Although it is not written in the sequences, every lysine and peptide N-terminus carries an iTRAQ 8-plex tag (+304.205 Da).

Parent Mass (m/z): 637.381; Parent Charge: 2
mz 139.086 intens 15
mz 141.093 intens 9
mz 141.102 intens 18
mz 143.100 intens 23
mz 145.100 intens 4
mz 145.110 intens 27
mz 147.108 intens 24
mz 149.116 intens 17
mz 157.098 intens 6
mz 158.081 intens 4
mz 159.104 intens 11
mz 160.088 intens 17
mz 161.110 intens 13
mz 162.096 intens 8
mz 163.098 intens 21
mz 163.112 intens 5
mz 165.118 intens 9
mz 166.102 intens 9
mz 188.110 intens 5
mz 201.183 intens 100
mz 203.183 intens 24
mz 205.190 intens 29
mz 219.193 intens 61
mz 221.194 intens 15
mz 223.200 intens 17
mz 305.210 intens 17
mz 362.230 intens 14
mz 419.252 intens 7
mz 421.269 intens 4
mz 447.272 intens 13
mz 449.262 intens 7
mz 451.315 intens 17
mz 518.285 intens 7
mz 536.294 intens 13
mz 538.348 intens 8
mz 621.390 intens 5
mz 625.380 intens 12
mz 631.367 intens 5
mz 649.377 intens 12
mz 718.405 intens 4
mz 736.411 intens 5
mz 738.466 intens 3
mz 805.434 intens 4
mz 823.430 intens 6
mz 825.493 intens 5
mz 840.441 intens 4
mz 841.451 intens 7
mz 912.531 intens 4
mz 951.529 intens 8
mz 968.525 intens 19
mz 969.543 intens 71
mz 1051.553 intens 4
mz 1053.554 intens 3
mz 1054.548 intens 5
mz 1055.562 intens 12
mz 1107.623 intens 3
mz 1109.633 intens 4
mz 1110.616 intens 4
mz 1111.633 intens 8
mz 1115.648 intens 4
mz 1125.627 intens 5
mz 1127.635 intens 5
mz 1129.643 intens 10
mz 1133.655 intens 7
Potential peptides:
* GSSISSK: 99%
Elemental formula: C40[13C]14H96N14[15N]2O18
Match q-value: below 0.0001
Taxon: Acanthochromis polyacanthus
Measured neutral mass: 1272.747 Da
Order not shown by the fragments: none
Fragment assignments: y(1) at 451.315; y(2) at 538.348; y(3) at 625.380; y(4) at 738.466; y(5) at 825.493; y(6) at 912.531; b(1) at 362.230; b(2) at 449.262; b(3) at 536.294; b(4) at 649.377; b(5) at 736.411; b(6) at 823.430; b(3)-H2O at 518.285; b(4)-H2O at 631.367; b(5)-H2O at 718.405; b(6)-H2O at 805.434; a(2) at 421.269; intact tag at 305.210

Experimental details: Sampled organism(s): Acanthochromis polyacanthus. Sample details: material: whole brain; time: juvenile, 5 weeks old; extract: protein, tryptic peptides, SCX fractionated; mixed channels: control and elevated CO2 (short-term, long-term, inter-generational) for sensitive and tolerant parental phenotypes. Enzyme: trypsin. The measurements were made on Q Exactive HF.